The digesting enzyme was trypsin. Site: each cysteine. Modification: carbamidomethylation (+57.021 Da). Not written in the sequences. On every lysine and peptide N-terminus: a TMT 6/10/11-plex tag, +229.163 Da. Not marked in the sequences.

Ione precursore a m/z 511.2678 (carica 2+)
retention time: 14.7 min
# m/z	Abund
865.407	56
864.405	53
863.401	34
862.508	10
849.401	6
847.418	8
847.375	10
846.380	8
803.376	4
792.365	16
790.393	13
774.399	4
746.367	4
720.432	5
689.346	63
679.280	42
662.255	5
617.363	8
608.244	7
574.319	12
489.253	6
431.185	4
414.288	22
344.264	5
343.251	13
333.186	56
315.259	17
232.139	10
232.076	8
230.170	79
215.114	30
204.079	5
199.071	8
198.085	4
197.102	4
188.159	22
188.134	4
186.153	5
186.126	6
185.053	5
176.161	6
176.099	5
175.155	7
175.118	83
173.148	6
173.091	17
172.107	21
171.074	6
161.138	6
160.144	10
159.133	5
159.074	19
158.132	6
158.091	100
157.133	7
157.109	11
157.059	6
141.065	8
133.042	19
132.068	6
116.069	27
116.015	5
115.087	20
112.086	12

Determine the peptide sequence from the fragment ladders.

A precursor at m/z 511.2678 with charge 2+ means a neutral mass of 1020.521 Da.

The y ladder begins at 19.018 (water plus a proton) and is read from the C-terminus:
y1 175.118: +156.100 = R
y2 232.139: +57.021 = G
y3 333.186: +101.047 = T
y5 608.244: +275.058 = a gap that may be C(+57.02) + D (this step gives no order)
y6 679.280: +71.036 = A
Step from the final y ion to the whole peptide (MH+): 342.25 = L/I with the terminal +229.16

Take a proton (1.007) as the start and read the b series from the N-terminus:
b1 343.251: +342.244 = L/I with the terminal +229.16
b2 414.288: +71.037 = A
b3 574.319: +160.031 = C(+57.02)
b4 689.346: +115.027 = D
b5 790.393: +101.047 = T
b6 847.418: +57.025 = G
Between the last b ion and the whole peptide (MH+ - H2O): 156.10 = R

Answer: the peptide is IACDTGR, with calculated mass 1020.523 Da. The masses do not tell L from I, so that choice is not read from the ladders.

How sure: confident, 98%
Peak annotations:
175.118  y1
232.139  y2
333.186  y3
608.244  y5
679.280  y6
343.251  b1
414.288  b2
574.319  b3
689.346  b4
790.393  b5
847.418  b6
157.109  y1-H2O
158.091  y1-NH3
215.114  y2-NH3
431.185  y4-NH3
662.255  y6-NH3
315.259  a1
141.065  internal-TG-H2O
159.074  internal-TG
204.079  internal-AC-CO
232.076  internal-AC
112.086  immonium R-NH3
133.042  immonium C(cam)
230.170  tag ion